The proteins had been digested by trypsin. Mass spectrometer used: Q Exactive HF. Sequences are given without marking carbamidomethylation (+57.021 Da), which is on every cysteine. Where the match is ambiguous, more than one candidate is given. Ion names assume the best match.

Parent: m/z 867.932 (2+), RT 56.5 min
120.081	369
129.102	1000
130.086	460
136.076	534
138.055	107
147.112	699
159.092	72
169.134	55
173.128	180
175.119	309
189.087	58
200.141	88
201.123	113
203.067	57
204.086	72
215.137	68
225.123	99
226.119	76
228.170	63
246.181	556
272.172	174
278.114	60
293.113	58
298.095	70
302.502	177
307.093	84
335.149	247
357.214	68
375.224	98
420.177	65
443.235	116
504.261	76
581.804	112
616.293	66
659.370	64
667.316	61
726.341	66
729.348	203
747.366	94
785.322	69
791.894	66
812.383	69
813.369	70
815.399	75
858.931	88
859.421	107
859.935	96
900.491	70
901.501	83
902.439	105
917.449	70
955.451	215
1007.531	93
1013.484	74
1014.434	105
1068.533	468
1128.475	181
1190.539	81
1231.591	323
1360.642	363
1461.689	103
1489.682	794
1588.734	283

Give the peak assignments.
147.112 y1 +K
246.181 y2 +V
375.224 y3 +E
504.261 y4 +E
667.316 y5 +Y
581.804 y9++
729.348 b6
955.451 b8 +PE
1068.533 b9 +L
1231.591 b10 +Y
616.293 b10++
1360.642 b11 +E
1489.682 b12 +E
1588.734 b13 +V
129.102 y1-H2O
130.086 y1-NH3
228.170 y2-H2O
357.214 y3-H2O
225.123 b2-H2O
215.137 a2
1461.689 a12
858.931 precursor-H2O++
859.421 precursor-NH3++
173.128 IS-CO internal
201.123 IS internal
293.113 YE internal
136.076 immonium Y

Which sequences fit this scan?
[Acetyl]-SISQDRPELYEEVK
Chance of being right: 99%

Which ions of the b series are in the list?
b6, b8, b9, b10, b11, b12 and b13.

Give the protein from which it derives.
Vacuolar protein sorting-associated protein 28 homolog (100114195, A0A7M7GCK2), residues 2 to 15.